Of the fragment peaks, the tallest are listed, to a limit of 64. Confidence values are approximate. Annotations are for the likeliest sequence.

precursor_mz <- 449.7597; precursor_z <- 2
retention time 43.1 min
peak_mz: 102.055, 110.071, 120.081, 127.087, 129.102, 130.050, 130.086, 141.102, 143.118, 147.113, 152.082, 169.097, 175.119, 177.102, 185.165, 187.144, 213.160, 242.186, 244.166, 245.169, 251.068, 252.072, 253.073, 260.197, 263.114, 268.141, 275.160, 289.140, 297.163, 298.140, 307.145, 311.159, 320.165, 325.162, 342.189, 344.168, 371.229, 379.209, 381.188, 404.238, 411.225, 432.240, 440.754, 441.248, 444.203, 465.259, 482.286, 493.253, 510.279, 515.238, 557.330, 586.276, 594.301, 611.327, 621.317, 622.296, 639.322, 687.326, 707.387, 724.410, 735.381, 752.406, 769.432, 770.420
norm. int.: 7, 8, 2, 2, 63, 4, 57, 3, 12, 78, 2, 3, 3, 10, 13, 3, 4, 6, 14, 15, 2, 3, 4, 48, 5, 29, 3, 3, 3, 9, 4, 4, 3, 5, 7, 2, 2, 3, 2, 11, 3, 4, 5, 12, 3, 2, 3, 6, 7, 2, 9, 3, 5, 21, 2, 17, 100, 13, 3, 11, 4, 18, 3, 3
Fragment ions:
mz,ion
147.11,y1 +K
260.20,y2 +I
557.33,y5 +PAE
342.19,b2 +[+57.0215]-QR
510.28,b4 +PA
639.32,b5 +E
320.17,b5++
752.41,b6 +I
129.10,y1-H2O
130.09,y1-NH3
242.19,y2-H2O
371.23,y3-H2O
325.16,b2-NH3
493.25,b4-NH3
621.32,b5-H2O
622.30,b5-NH3
311.16,b5-H2O++
735.38,b6-NH3
482.29,a4
611.33,a5
724.41,a6
440.75,precursor-H2O++
441.25,precursor-NH3++
141.10,int(PA-CO)
169.10,int(PA)
298.14,int(PAE)
411.23,int(PAEI)
102.06,imm E
Peptide candidates: {"[+57.0215]-QRPAEIK": "speculative, 35%", "anything else": "fair, 65%"}

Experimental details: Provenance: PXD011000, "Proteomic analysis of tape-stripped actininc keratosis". The sample under study is from Homo sapiens. Conditions of this sample: material: skin stratum corneum (tape strip); clinical group: actinic keratosis lesion. Proteolysis was carried out with trypsin. The spectra come from Q Exactive, and fragmentation was by HCD.